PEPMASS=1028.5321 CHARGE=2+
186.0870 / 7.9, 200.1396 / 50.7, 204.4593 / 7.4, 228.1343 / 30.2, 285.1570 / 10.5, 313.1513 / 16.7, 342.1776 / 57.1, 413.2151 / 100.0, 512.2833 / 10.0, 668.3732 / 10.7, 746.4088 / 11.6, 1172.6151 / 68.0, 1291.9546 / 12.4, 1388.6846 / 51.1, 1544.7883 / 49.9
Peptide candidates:
1. (cam)-AVNAVGVSEPSEISENVVAK 40%
Observed mass: 2055.050 Da
Ions assigned: 186.0870 (int. NA), 200.1396 (a2), 228.1343 (b2), 285.1570 (int. VNA), 342.1776 (b3), 413.2151 (b4), 512.2833 (b5), 668.3732 (b7), 746.4088 (y7), 1172.6151 (y11), 1388.6846 (y13), 1544.7883 (y15)

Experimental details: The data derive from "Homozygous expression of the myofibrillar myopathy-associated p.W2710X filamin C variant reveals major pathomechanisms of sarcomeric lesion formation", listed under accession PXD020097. Sample from Mus musculus. The study examines homozygous knock-in mice carrying the myofibrillar myopathy-associated filamin C p.W2711X truncation to uncover mechanisms of sarcomeric lesion formation. Type I and type II fibers were laser-microdissected from soleus muscle of homozygous and wild-type mice and compared by label-free spectral-counting proteomics. Conditions of this sample: material: soleus muscle fiber sarcoplasm, laser-microdissected; extract: tryptic digest. Cleaved with trypsin. Instrument of acquisition: Q Exactive.